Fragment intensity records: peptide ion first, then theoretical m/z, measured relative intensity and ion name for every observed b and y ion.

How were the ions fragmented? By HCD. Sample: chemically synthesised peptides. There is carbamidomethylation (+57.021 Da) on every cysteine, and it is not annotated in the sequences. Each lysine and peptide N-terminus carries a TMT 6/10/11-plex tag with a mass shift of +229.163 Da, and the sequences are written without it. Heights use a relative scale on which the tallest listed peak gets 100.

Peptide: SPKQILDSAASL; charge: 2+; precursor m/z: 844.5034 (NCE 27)
219.134	3	y2
290.171	2	y3
317.202	13	b1
448.240	1	y5
563.373	13	b6^2
620.887	92	b7^2
664.403	21	b8^2
676.351	2	y7
699.922	56	b9^2
735.440	100	b10^2
771.513	2	b3
778.956	68	b11^2
899.571	2	b4
1012.656	2	b5
1125.740	2	b6
1240.767	2	b7
1371.804	3	y11

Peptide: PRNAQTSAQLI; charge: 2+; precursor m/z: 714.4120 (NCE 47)
132.102	42	y1
245.186	19	y2
398.735	83	b5^2
449.259	100	b6^2
483.324	23	b2
492.775	94	b7^2
528.293	42	b8^2
592.323	14	b9^2
597.367	15	b3
668.404	28	b4
796.463	31	b5
897.510	11	b6
984.542	39	b7
1055.579	35	b8
1183.638	9	b9

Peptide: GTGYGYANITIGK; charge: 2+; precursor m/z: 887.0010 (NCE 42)
287.192	36	b1
376.276	40	y1
388.239	35	b2
433.297	100	y2
445.261	51	b3
546.381	40	y3
608.324	44	b4
647.429	44	y4
665.346	76	b5
760.513	10	y5
828.409	55	b6
874.556	8	y6
899.446	39	b7
945.593	8	y7
1013.489	64	b8
1126.573	14	b9
1165.678	4	y9
1227.621	7	b10
1340.705	1	b11

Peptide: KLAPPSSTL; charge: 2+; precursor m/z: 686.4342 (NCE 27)
233.150	6	y2
320.182	1	y3
434.805	17	b4^2
483.331	1	b5^2
504.266	5	y5
526.847	21	b6^2
570.363	39	b7^2
587.428	7	b1
601.319	100	y6
620.887	73	b8^2
672.356	6	y7
700.512	11	b2
771.549	74	b3
785.440	1	y8
868.602	2	b4
1052.687	3	b6
1139.719	3	b7

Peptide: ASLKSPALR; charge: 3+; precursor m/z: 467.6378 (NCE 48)
175.119	100	y1
288.203	5	y2
301.207	21	b1
388.239	40	b2
429.794	36	b4^2
456.293	19	y4
473.310	50	b5^2
501.323	14	b3
521.837	3	b6^2
550.853	3	y8^2
557.355	5	b7^2

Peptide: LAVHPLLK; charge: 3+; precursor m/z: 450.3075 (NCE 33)
325.713	26	b4^2
343.254	7	b1
350.252	34	y4^2
374.239	6	b5^2
376.276	36	y1
414.291	39	b2
418.781	2	y5^2
430.781	5	b6^2
487.323	1	b7^2
489.360	95	y2
513.360	100	b3
602.444	42	y3
650.419	46	b4
699.497	41	y4

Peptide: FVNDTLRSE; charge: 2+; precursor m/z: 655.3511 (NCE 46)
148.060	9	y1
235.092	14	y2
377.239	57	b1
391.194	8	y3
476.307	34	b2
504.278	7	y4
590.350	28	b3
605.325	48	y5
705.377	100	b4
720.352	8	y6
806.425	23	b5
834.395	6	y7
919.509	4	b6
933.464	8	y8

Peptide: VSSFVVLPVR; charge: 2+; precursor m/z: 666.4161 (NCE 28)
175.119	99	y1
329.239	100	b1
371.240	29	y3
416.271	31	b2
484.324	16	y4
503.303	9	b3
583.393	10	y5
650.371	26	b4
682.461	15	y6
749.440	40	b5
848.508	67	b6
916.561	27	y8
961.592	86	b7
1003.594	83	y9
1157.713	22	b9